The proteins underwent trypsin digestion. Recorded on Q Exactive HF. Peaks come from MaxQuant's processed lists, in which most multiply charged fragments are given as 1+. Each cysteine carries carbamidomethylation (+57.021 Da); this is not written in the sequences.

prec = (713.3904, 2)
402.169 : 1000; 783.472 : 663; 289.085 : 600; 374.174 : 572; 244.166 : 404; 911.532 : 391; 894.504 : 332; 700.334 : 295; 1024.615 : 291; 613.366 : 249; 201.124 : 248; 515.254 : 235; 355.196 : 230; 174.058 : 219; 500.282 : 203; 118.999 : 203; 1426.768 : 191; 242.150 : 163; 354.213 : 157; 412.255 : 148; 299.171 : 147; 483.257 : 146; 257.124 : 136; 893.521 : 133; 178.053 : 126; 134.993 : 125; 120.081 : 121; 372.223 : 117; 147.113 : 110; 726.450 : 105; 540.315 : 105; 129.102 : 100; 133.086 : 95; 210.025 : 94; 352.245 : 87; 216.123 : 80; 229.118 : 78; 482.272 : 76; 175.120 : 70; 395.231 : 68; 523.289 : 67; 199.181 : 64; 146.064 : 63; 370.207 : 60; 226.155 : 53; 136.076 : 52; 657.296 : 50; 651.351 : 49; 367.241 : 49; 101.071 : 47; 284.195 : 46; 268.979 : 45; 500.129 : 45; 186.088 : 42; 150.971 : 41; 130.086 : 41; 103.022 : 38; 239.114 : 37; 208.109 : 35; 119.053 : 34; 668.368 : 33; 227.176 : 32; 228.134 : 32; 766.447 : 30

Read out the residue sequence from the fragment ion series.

Charge 2+ and m/z 713.3904 put the neutral mass of the precursor at 1424.766 Da.

Starting from water plus a proton (19.018), the y series reads from the C-terminus:
y1 147.113: +128.095 = K
y2 244.166: +97.053 = P
y3 372.223: +128.057 = Q
y4 500.282: +128.059 = Q
y5 613.366: +113.084 = L/I
y6 726.450: +113.084 = L/I
y7 783.472: +57.022 = G
y8 911.532: +128.060 = Q
y9 1024.615: +113.083 = L/I
Beyond the last y ion, up to the whole peptide (MH+): 401.16 = unidentified residues

Reading from the N-terminal end, the b series starts at a proton (1.007):
b1 174.058: +173.051 = M with the terminal +42.01
b2 289.085: +115.027 = D
b3 402.169: +113.084 = L/I
b4 515.254: +113.085 = L/I
b6 700.334: +185.080 = perhaps A + N, or G + Q (order unknown)

This spectrum was matched to (+42.01)-MDIIQGLIQQPK, which has a computed mass of 1424.770 Da. The steps do not tell L from I, so the letters chosen there are not shown by the ladders.

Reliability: very high, 99%
Interpreted peaks:
147.11	y1+
244.17	y2+
372.22	y3+
500.28	y4+
613.37	y5+
726.45	y6+
783.47	y7+
911.53	y8+
1024.62	y9+
174.06	b1+
289.09	b2+
402.17	b3+
515.25	b4+
700.33	b6+
129.10	y1-H2O+
130.09	y1-NH3+
226.16	y2-H2O+
354.21	y3-H2O+
355.20	y3-NH3+
482.27	y4-H2O+
483.26	y4-NH3+
766.45	y7-NH3+
894.50	y8-NH3+
146.06	a1+
374.17	a3+
186.09	QG internal
199.18	II-CO internal
201.12	DI-CO internal
227.18	II internal
229.12	DI internal
242.15	IQ internal
257.12	QQ internal
284.20	GLI internal
299.17	IQG internal
370.21	IQQ internal
412.26	IIQG internal
101.07	imm(Q)